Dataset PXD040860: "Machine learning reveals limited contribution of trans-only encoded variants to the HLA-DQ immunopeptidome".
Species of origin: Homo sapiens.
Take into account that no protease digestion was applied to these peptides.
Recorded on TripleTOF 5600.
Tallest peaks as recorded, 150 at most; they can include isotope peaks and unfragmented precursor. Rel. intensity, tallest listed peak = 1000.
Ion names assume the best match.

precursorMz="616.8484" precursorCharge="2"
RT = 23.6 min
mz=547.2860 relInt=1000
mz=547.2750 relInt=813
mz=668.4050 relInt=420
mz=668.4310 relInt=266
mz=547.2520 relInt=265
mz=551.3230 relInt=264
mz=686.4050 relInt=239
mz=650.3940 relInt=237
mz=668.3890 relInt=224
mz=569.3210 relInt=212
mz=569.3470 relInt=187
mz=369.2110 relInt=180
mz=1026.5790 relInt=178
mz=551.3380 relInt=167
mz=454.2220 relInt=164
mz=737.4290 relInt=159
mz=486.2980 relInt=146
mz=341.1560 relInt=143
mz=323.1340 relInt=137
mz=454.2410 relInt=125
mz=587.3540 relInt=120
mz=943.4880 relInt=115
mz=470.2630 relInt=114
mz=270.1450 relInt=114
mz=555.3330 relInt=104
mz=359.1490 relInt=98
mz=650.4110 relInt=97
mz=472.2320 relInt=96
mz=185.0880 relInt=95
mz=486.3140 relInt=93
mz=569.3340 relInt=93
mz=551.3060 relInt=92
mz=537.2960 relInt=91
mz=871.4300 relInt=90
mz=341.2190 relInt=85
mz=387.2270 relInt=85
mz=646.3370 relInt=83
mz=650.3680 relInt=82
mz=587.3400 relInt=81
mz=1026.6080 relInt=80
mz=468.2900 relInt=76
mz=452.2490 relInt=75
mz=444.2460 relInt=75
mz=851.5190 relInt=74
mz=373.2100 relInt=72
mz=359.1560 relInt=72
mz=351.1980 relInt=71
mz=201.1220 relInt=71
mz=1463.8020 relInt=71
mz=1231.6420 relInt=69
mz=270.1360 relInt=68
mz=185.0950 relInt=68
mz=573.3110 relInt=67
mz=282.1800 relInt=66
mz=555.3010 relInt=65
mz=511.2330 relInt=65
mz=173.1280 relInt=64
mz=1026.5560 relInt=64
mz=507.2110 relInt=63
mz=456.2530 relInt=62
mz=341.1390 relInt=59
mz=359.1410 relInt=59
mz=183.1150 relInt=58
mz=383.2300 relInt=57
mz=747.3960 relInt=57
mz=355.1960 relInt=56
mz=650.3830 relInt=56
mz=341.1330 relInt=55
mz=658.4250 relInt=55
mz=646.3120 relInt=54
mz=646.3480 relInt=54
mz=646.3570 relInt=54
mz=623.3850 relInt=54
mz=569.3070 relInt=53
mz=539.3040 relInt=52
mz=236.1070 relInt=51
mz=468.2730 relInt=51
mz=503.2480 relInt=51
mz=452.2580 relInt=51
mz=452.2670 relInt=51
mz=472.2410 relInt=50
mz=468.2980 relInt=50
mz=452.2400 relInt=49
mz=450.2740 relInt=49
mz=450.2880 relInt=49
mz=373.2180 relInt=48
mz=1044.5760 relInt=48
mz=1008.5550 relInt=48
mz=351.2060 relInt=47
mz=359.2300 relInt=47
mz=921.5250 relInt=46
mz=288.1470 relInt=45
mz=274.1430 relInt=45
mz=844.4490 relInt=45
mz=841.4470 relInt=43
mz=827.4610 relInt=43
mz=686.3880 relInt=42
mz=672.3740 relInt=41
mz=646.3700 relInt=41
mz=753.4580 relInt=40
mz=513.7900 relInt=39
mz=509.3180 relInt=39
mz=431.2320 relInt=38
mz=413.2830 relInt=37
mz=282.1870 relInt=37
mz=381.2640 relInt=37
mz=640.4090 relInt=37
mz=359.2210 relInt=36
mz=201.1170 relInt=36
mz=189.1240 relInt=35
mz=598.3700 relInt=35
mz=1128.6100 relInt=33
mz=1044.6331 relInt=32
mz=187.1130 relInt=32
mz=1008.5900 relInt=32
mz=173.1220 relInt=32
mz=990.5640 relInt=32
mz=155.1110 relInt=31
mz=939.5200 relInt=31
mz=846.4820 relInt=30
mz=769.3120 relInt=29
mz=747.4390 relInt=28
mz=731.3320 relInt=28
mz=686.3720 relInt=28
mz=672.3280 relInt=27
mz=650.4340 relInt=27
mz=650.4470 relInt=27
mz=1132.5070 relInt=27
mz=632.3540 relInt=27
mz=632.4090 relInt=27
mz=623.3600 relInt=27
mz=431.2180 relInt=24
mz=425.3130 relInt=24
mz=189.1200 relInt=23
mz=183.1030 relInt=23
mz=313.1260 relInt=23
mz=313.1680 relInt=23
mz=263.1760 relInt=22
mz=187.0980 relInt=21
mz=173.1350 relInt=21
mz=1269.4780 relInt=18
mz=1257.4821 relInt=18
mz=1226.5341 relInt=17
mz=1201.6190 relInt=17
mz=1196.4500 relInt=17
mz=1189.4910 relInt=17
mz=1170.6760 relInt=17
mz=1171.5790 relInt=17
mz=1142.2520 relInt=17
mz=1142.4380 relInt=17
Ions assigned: y2 +LG at 189.1240 | y6 at 547.2750 | y7 +V at 646.3370 | y8 +T at 747.3960 | y9 +V at 846.4820 | b2 +LS at 201.1220 | b3 +S at 288.1470 | b4 +V at 387.2270 | b5 +V at 486.2980 | b6 +T at 587.3400 | b7 +V at 686.4050 | b11 at 1044.5760 | b2-H2O at 183.1150 | b3-H2O at 270.1450 | b4-H2O at 369.2110 | b5-H2O at 468.2900 | b6-H2O at 569.3340 | b7-H2O at 668.4050 | b10-H2O at 939.5200 | b11-H2O at 1026.5560 | a2 at 173.1280 | a4 at 359.2300 | a7 at 658.4250 | SSV internal at 274.1430 | PSSS internal at 359.1560 | SSVV internal at 373.2100 | PSSSL internal at 472.2410
Top candidate: LSSVVTVPSSSLG [0.99]
Formula: C53H93N13O20
Theoretical neutral mass: 1231.6660 Da
Error: +13.2 ppm
Matched intensity: 26%
Bonds covered: 7 of 12
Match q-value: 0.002
Neutral mass: 1231.682 Da